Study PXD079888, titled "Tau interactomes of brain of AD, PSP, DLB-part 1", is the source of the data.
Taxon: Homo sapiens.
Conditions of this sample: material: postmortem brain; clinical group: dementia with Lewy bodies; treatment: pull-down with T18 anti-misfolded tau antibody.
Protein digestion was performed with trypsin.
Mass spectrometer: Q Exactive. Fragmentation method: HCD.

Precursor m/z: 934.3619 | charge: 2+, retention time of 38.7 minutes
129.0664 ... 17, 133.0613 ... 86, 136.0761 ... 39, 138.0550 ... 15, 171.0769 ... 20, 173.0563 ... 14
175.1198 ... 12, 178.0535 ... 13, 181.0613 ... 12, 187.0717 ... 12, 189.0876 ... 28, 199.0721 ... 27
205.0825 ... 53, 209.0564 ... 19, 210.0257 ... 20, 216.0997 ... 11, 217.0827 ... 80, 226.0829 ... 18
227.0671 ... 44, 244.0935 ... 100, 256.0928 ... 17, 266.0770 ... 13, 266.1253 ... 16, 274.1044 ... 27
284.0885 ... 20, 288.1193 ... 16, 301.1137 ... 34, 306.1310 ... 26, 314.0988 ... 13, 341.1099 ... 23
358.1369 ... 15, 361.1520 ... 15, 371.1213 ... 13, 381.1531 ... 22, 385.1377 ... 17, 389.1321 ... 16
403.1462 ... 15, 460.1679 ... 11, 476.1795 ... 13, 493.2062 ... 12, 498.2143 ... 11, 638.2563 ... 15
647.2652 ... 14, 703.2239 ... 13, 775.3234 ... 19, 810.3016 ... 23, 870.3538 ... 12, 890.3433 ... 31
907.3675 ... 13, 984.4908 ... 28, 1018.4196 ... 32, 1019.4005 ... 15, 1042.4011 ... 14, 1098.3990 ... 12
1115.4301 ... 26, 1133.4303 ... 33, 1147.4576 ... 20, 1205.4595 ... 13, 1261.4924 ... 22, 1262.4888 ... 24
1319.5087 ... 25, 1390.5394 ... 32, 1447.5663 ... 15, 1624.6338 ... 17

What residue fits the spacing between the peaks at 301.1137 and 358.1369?
Gap: 57.0232 | Match: glycine (G) | Residue mass: 57.0215

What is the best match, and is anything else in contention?
DQGGYTMHQDQEGDTDA (0.99)

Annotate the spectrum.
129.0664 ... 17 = ?, 133.0613 ... 86 = ?, 136.0761 ... 39 = immonium Y, 138.0550 ... 15 = ?, 171.0769 ... 20 = ?, 173.0563 ... 14 = internal GD
175.1198 ... 12 = ?, 178.0535 ... 13 = ?, 181.0613 ... 12 = ?, 187.0717 ... 12 = y2-H2O, 189.0876 ... 28 = internal DT-CO, 199.0721 ... 27 = internal DT-H2O
205.0825 ... 53 = y2, 209.0564 ... 19 = ?, 210.0257 ... 20 = ?, 216.0997 ... 11 = a2, 217.0827 ... 80 = internal DT, 226.0829 ... 18 = b2-H2O
227.0671 ... 44 = b2-NH3, 244.0935 ... 100 = b2, 256.0928 ... 17 = internal GDT-H2O, 266.0770 ... 13 = ?, 266.1253 ... 16 = internal HQ, 274.1044 ... 27 = internal GDT
284.0885 ... 20 = b3-NH3, 288.1193 ... 16 = y3-H2O, 301.1137 ... 34 = b3, 306.1310 ... 26 = y3, 314.0988 ... 13 = ?, 341.1099 ... 23 = b4-NH3
358.1369 ... 15 = b4, 361.1520 ... 15 = ?, 371.1213 ... 13 = ?, 381.1531 ... 22 = internal HQD, 385.1377 ... 17 = ?, 389.1321 ... 16 = internal GDTD
403.1462 ... 15 = y4-H2O, 460.1679 ... 11 = y5-H2O, 476.1795 ... 13 = ?, 493.2062 ... 12 = ?, 498.2143 ... 11 = internal TMHQ, 638.2563 ... 15 = ?
647.2652 ... 14 = ?, 703.2239 ... 13 = ?, 775.3234 ... 19 = ?, 810.3016 ... 23 = ?, 870.3538 ... 12 = ?, 890.3433 ... 31 = b8
907.3675 ... 13 = ?, 984.4908 ... 28 = ?, 1018.4196 ... 32 = b9, 1019.4005 ... 15 = ?, 1042.4011 ... 14 = ?, 1098.3990 ... 12 = y10-NH3
1115.4301 ... 26 = y10, 1133.4303 ... 33 = b10, 1147.4576 ... 20 = ?, 1205.4595 ... 13 = ?, 1261.4924 ... 22 = b11, 1262.4888 ... 24 = b11 M+1
1319.5087 ... 25 = ?, 1390.5394 ... 32 = b12, 1447.5663 ... 15 = b13, 1624.6338 ... 17 = y15

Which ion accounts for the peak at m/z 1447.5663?
m/z 1447.5663 is due to b13, that is, the first 13 residues (DQGGYTMHQDQEG), charge 1+.